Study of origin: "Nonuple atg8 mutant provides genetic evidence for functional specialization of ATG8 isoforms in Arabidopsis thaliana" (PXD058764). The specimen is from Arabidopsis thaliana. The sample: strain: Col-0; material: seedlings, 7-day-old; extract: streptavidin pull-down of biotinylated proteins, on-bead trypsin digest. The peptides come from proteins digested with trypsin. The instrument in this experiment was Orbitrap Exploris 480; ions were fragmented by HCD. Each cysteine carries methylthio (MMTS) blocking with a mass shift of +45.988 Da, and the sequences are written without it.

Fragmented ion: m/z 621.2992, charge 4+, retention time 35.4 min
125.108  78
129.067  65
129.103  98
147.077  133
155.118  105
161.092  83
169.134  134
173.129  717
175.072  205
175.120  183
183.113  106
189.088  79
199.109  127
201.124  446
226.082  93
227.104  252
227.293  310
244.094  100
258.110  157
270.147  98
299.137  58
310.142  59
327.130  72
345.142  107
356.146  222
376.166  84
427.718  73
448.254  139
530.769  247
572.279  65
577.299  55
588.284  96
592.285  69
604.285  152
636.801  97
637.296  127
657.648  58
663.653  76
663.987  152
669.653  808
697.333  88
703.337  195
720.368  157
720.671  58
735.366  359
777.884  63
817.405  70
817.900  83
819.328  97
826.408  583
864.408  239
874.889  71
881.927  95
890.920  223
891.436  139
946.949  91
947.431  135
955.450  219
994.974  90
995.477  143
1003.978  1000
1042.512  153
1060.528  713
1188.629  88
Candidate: LSSSTPEEPDHNKPVEGTETATR (prob. 0.99)
Monoisotopic mass: 2481.1619 Da; Error: +2.3 ppm; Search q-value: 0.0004; Measured neutral mass: 2481.168 Da; Residues the ladder does not order: L1-S2, H11-N12, P14-V15, G17-T18, T20-T22
Annotated peaks: y1 175.120 | y4 448.254 | y5 577.299 | y7 735.366 | y8 864.408 | y10 1060.528 | y10++ 530.769 | y11 1188.629 | y13++ 720.368 | y14++ 777.884 | y15++ 826.408 | y17++ 955.450 | y18++ 1003.978 | y18+++ 669.653 | y19+++ 703.337 | b2 201.124 | y10-H2O 1042.512 | y15-H2O++ 817.405 | y15-NH3++ 817.900 | y16-H2O++ 881.927 | y18-H2O++ 994.974 | b2-H2O 183.113 | b3-H2O 270.147 | a2 173.129 | SS-CO internal 147.077 | ST-CO internal 161.092 | SS internal 175.072 | ST internal 189.088 | TP internal 199.109 | PE internal 227.104 | PEE internal 356.146 | PDHNK internal 592.285 | y18-H2O++ M+1 995.477